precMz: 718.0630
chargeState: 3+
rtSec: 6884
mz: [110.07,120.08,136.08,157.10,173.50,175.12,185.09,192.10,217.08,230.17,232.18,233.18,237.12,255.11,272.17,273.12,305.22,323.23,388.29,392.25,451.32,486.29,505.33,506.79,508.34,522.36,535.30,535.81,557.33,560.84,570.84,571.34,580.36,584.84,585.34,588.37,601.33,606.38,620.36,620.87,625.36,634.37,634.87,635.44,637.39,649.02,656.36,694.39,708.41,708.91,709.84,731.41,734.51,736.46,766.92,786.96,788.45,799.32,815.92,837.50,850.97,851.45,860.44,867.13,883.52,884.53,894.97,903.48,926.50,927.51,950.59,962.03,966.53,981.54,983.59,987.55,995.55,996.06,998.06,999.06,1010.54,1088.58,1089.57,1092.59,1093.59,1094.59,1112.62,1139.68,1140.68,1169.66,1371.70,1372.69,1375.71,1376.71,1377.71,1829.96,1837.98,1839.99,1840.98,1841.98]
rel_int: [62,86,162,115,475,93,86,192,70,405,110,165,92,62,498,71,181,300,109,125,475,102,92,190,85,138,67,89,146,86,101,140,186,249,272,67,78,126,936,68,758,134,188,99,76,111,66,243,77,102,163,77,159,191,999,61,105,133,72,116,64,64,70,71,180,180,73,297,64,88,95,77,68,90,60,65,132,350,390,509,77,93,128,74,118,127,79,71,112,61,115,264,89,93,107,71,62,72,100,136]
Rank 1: [TMTpro]-SLDPADERDDVLAK[TMTpro] (prob. 0.99)
Modified residues: a TMTpro tag on the N-terminus and a TMTpro tag on K14; Mass error: +0.1 ppm; Bonds covered: 10 of 13; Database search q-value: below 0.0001; Protein match: Transcriptional repressor p66-beta (Gatad2b, Q8VHR5); Residues: 17-30; Order taken from the database: P4-A5, R8-D10
Ions assigned:
| m/z | ion |
|---|---|
| 451.32 | y_1 |
| 522.36 | y_2 |
| 635.44 | y_3 |
| 734.51 | y_4 |
| 560.84 | y_7^2+ |
| 625.36 | y_8^2+ |
| 766.92 | y_11^2+ |
| 392.25 | b_1 |
| 505.33 | b_2 |
| 620.36 | b_3 |
| 788.45 | b_5 |
| 903.48 | b_6 |
| 709.84 | b_10^2+ |
| 815.92 | b_12^2+ |
| 305.22 | tag ion |

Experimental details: The sample derives from Mus musculus. The digest was prepared with trypsin. Tandem mass spectra were obtained on Orbitrap Fusion by means of HCD fragmentation.